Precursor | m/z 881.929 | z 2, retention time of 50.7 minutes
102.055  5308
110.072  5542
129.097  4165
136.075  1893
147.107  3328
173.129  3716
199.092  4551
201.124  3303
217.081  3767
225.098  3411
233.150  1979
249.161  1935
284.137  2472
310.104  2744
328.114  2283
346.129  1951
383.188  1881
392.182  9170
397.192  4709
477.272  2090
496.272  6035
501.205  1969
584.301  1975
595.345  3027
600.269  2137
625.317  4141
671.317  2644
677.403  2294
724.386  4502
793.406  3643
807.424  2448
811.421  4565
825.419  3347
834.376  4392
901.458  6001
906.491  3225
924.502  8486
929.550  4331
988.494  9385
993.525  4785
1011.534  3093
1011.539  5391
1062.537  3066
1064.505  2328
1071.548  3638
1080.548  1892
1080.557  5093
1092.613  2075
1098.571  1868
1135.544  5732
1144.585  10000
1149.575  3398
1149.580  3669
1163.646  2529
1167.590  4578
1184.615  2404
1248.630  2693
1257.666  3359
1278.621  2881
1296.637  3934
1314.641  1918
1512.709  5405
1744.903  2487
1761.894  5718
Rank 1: LSGEQLAEM[Oxidation]YHELVK (prob. 0.40); or something else (prob. 0.60)
Precursor neutral mass: 1761.843 Da
What each peak is:
y8 1064.51
y9 1135.54
y10 1248.63
b2 201.12
y9-CH4SO 1071.55
a2 173.13
imm. E 102.06
imm. H 110.07
imm. Y 136.08

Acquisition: Peptides were produced with trypsin as the protease.